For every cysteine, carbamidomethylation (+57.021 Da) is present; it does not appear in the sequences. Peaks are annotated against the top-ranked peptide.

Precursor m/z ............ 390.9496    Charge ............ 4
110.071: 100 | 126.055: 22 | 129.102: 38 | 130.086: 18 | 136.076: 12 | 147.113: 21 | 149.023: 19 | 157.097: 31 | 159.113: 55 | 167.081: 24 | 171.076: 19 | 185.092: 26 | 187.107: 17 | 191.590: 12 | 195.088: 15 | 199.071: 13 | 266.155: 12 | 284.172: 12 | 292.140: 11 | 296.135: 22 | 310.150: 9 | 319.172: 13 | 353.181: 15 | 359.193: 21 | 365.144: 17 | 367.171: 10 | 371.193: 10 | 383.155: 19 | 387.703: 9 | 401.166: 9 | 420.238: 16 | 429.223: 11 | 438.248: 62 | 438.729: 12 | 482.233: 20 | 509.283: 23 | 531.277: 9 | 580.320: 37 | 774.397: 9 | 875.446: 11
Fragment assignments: imm(H) = 110.071; y1-H2O = 129.102; y1-NH3 = 130.086; y1 = 147.113; internal SP-CO = 157.097; internal SV-CO = 159.113; internal SP-H2O = 167.081; internal SP = 185.092; internal SV = 187.107; internal GH = 195.088; b2-H2O = 199.071; y2 = 284.172; internal PGH = 292.140; internal TGH = 296.135; y7++ = 359.193; internal TGHA = 367.171; internal SPSV = 371.193; b4-H2O = 383.155; y8++ = 387.703; b4 = 401.166; y4-H2O = 420.238; y9-H2O++ = 429.223; y4 = 438.248; y5 = 509.283; y11++ = 531.277; y6 = 580.320; y8 = 774.397; y9 = 875.446
Likeliest peptide: ESPSVSVTGHAAPGHK
Match probability: 99%
Other possibilities: nothing close
Modified residues: none; Formula: C66H105N21O23; Precursor mass error: +0.0 ppm; Backbone bonds with an ion: 10 of 15; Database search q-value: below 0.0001; Observed mass: 1559.769 Da; Order not shown by the fragments: E1-S4, S6-V7, P13-G14

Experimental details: Taxon: Ovis aries. Enzyme: trypsin. Spectra were acquired on Q Exactive Plus.